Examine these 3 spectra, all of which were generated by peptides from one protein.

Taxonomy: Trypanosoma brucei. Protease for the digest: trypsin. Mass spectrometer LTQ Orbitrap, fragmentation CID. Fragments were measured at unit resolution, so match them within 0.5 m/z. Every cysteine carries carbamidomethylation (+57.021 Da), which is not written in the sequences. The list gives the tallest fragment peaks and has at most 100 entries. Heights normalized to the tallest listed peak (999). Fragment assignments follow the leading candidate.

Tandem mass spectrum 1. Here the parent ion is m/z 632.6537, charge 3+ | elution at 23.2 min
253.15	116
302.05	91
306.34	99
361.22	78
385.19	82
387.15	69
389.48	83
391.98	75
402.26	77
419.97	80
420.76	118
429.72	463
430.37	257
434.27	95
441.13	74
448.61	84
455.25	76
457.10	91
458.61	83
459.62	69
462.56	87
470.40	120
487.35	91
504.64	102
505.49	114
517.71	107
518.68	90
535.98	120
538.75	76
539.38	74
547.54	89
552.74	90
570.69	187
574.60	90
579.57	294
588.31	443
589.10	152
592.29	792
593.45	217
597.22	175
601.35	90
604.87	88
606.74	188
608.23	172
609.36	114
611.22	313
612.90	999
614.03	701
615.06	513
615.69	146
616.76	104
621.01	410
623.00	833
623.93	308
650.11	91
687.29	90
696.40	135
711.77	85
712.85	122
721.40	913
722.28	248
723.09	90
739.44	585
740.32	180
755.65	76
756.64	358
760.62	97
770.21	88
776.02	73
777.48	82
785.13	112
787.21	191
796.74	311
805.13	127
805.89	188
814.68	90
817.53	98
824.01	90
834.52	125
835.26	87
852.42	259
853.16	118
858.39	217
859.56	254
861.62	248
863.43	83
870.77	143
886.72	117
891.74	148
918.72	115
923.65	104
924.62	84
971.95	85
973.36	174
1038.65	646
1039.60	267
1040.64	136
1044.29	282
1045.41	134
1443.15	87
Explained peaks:
b2-NH3 or y4++ 253.15
y2 306.34
b3 385.19
y11+++ 419.97
y3 434.27
b4-NH3 455.25
b9++ 462.56
y8++ or y4-H2O 487.35
y10++ or b11-H2O++ 579.57
b11++ 588.31
y5 592.29
y5 M+1 593.45
b13++ 696.40
y13++ 712.85
y6 721.40
y6 M+1 722.28
b7 739.44
b7 M+1 740.32
y14++ 756.64
b8 or b16-H2O++ 852.42
y7 858.39
b16++ 861.62
b9 923.65
y8 973.36
b10 1038.65
b10 M+1 1039.60
y9 1044.29
y9 M+1 1045.41
Peptide: LRDSPAVIADHESAQMR (0.99)

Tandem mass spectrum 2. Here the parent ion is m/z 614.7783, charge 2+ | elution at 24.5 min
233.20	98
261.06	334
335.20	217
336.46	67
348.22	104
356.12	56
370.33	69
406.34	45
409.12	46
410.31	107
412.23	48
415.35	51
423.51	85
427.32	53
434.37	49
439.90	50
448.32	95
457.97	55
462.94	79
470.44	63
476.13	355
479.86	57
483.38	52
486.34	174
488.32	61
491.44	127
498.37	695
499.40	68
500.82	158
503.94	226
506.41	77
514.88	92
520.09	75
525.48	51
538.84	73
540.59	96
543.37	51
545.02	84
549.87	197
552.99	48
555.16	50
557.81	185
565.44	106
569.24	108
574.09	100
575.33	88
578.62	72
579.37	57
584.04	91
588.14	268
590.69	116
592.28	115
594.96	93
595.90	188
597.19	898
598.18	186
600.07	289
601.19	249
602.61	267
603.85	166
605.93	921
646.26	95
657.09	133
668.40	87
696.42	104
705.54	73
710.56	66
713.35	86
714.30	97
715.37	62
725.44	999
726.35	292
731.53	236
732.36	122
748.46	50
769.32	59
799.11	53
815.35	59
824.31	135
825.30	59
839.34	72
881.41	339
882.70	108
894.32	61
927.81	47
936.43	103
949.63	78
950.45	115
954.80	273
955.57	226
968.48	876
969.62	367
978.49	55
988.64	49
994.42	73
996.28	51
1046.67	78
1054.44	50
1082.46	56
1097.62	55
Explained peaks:
a2 233.20
b2 261.06
y2 335.20
b3 348.22
b5-H2O 486.34
y3 498.37
y3 M+1 499.40
p-H2O++ 605.93
b7-H2O 713.35
b7-NH3 714.30
y5 725.44
y5 M+1 726.35
b7 731.53
b7 M+1 732.36
y6 824.31
y6 M+1 825.30
y7 881.41
b8 894.32
y8-H2O 950.45
y8 968.48
y8 M+1 969.62
b9 1054.44
y9 1097.62
Peptide: MESGVNLYCR (0.99)

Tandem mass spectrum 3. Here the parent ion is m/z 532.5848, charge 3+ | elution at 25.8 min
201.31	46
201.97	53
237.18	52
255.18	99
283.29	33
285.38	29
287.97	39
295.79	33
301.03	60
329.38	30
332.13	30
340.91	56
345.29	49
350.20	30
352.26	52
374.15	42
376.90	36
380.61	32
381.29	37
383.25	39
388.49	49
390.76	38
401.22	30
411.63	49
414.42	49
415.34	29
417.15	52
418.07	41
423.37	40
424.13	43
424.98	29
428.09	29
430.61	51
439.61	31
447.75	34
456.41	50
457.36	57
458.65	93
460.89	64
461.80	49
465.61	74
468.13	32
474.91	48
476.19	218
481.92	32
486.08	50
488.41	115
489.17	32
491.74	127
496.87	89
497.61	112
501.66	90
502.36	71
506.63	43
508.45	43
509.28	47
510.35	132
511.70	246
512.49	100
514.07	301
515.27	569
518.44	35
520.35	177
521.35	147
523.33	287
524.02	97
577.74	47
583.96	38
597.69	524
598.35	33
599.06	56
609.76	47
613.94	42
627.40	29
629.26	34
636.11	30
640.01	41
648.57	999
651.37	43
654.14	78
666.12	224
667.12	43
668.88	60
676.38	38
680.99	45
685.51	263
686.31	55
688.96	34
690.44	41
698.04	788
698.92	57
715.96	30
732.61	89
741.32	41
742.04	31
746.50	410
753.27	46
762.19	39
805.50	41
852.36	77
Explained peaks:
y7++ 476.19
y9++ 597.69
y10++ 648.57
y5 685.51
y5 M+1 686.31
y11++ 698.04
Peptide: NSVTNEEHIDFYK (0.99)

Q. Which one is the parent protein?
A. Heat shock protein, mitochondrial, putative (Tb11.02.0250, Q386P5).

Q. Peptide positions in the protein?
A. NSVTNEEHIDFYK (343-355), MESGVNLYCR (397-406), LRDSPAVIADHESAQMR (646-662).

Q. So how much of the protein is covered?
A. 40 out of 753 residues (5%).